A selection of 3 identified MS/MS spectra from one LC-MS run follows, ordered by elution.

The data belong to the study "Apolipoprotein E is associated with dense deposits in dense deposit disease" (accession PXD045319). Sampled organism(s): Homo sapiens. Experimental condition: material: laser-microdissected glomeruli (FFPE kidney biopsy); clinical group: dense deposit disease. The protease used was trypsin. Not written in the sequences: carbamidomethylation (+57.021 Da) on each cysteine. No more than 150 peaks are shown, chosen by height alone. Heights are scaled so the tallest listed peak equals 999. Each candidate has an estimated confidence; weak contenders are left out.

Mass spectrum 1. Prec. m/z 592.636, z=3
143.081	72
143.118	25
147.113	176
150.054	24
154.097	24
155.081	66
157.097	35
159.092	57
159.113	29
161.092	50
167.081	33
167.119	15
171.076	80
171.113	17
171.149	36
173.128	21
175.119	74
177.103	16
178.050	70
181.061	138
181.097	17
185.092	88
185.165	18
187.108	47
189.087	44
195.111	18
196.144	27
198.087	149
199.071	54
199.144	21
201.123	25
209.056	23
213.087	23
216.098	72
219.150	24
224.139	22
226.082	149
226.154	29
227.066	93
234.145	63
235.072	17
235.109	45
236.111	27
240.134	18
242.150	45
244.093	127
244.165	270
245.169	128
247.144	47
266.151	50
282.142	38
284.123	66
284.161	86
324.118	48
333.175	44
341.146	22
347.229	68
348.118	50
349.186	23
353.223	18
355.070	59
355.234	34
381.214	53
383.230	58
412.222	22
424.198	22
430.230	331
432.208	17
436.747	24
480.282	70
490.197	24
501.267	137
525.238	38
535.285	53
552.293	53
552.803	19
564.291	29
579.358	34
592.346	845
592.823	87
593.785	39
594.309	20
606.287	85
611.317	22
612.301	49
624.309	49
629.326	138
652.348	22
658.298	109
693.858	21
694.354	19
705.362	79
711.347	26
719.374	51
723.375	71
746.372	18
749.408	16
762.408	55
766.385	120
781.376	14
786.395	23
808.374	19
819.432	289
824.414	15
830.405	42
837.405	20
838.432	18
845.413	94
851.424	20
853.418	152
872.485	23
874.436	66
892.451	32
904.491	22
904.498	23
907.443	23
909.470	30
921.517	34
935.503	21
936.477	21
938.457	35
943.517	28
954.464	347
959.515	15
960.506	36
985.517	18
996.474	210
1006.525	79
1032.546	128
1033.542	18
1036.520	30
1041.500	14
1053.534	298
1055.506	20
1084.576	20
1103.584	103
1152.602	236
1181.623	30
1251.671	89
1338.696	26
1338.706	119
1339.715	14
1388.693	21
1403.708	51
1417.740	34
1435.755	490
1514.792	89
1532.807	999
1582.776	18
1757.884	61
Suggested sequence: QDPPSVVVTSHQAPGEK
Est. probability: 0.99
Backbone bonds with an ion: 15 of 16; Protein's organism: Homo sapiens; Stretches of unproven order: G15-E16
What each peak is:
1532.807 y15
1435.755 y14
954.464 y9
430.230 y4
1053.534 y10
1152.602 y11
147.113 y1
853.418 y8
226.082 b2-H2O
629.326 y6
501.267 y5
244.093 b2
766.385 y7
1338.706 y13
227.066 b2-NH3
1514.792 y15-H2O
1251.671 y12
185.092 int. PS
284.161 int. PSV
606.287 b6-H2O
171.076 int. TS-H2O
705.362 b7-H2O
216.098 a2
723.375 b7
480.282 int. PPSVV
284.123 int. PGE
155.081 int. PG
383.230 int. PSVV
381.214 int. PPSV
161.092 int. TS-CO
266.151 int. PSV-H2O
612.301 y6-NH3
324.118 b3-NH3
187.108 int. SV
189.087 int. TS
333.175 y3
282.142 int. PPS
171.149 int. VV-CO
157.097 int. PS-CO
1417.740 y14-H2O
167.081 int. PS-H2O
159.113 int. SV-CO
201.123 int. VT
213.087 int. DP
341.146 b3
424.198 int. SHQA
611.317 y6-H2O
412.222 y4-H2O
173.128 int. VT-CO
199.144 int. VV
195.111 int. PP
824.414 y16²⁺
167.119 int. PP-CO
1339.715 y13 13C

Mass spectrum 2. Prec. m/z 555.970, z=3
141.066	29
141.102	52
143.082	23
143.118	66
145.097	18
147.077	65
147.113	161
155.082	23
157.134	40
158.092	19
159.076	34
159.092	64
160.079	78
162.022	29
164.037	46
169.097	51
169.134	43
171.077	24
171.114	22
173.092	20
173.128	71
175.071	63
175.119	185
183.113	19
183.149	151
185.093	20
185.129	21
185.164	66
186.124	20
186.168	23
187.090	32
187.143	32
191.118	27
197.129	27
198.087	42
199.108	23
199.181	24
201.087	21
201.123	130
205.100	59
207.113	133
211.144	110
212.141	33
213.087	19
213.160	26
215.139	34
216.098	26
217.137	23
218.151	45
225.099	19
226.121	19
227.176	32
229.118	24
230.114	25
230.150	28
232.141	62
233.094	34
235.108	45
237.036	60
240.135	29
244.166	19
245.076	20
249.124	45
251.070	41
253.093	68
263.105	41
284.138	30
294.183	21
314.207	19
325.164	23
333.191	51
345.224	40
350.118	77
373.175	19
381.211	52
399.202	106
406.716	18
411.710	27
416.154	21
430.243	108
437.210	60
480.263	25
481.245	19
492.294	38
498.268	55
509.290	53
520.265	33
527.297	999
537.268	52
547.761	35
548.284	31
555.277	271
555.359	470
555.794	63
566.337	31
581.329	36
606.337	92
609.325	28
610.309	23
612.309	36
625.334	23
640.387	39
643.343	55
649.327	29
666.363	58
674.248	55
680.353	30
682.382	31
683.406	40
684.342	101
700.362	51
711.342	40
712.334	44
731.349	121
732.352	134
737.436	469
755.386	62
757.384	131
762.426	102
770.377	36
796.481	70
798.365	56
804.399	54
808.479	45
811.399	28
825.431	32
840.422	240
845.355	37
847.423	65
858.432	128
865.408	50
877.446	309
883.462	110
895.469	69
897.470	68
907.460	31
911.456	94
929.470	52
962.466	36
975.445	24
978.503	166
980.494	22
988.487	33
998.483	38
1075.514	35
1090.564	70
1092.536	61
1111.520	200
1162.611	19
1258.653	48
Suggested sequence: SSTKPAAGGTAPLPPWK
Est. probability: 0.99
Backbone bonds with an ion: 11 of 16; Protein's organism: Homo sapiens; Stretches of unproven order: T3-A7
What each peak is:
527.297 y4
737.436 y6
840.422 b10-H2O
147.113 y1
207.113 y3-NH3²⁺
757.384 b9
858.432 b10
430.243 y3
911.456 b11-H2O
147.077 a2
159.092 imm. W
175.071 b2
643.343 b7
509.290 y4-H2O
929.470 b11
333.191 y2
700.362 b8
808.479 y7
198.087 int. GGT-H2O
640.387 y5
240.135 int. PAA
216.098 int. GGT
230.114 int. GTA
625.334 b7-H2O

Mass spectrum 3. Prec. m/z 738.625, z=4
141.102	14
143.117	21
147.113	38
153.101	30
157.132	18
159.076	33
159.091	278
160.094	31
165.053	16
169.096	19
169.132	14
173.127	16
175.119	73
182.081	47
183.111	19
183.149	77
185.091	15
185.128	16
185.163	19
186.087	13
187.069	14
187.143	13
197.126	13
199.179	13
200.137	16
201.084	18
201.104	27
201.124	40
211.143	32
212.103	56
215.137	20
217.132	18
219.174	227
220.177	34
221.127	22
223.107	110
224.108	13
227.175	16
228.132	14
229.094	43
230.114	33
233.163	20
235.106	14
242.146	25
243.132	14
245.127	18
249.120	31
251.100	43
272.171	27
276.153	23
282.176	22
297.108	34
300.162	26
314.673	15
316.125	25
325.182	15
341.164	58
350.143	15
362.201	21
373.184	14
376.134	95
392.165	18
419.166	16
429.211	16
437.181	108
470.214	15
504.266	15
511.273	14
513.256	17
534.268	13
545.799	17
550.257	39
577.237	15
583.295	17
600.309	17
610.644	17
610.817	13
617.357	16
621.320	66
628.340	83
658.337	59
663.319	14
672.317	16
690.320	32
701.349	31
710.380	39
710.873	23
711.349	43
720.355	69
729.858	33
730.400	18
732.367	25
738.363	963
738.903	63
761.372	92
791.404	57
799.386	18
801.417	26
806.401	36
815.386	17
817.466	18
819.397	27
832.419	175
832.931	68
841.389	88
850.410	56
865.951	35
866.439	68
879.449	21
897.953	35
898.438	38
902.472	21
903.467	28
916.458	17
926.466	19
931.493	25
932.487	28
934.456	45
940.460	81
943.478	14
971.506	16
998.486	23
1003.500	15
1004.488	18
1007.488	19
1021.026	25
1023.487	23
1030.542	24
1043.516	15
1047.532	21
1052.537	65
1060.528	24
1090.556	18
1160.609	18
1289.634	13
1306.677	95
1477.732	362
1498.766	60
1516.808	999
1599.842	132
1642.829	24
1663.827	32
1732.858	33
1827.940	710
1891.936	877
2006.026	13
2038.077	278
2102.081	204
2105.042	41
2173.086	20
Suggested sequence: SYWLASAAPLPMM(+15.99)PLSEEAIRPYVSR
Est. probability: 0.98
Backbone bonds with an ion: 14 of 25; Protein's organism: Homo sapiens; Stretches of unproven order: S1-Y2, A5-A7, P9-L10, E18-S25
What each peak is:
1516.808 y13
1891.936 y16
1827.940 y16-CH4SO
159.091 imm. W
2038.077 y18-CH4SO
2102.081 y18
832.419 y14²⁺
1599.842 y14-CH4SO
223.107 a2
437.181 b3
376.134 int. PMM(+15.99)
1306.677 y11
761.372 b7-H2O
183.149 int. PL-CO
175.119 y1
850.410 b8
212.103 int. ASA-H2O
251.100 b2
201.124 int. LS
710.380 y12²⁺
550.257 b4
897.953 y15²⁺
865.951 y15-CH4SO²⁺
159.076 int. AS
230.114 int. ASA
1732.858 b16
1663.827 y14
211.143 int. PL
690.320 b6-H2O
160.094 imm. W 13C
701.349 y18³⁺
801.417 y22³⁺
1060.528 b10
2173.086 y19
183.111 int. LS-H2O
169.096 int. AP
201.084 int. EA
157.132 int. LA-CO
245.127 y2-NH3
545.799 y9²⁺
185.128 int. LA
173.127 int. LS-CO
419.166 b3-H2O
141.102 int. AP-CO
1289.634 y11-NH3
534.268 int. YWLA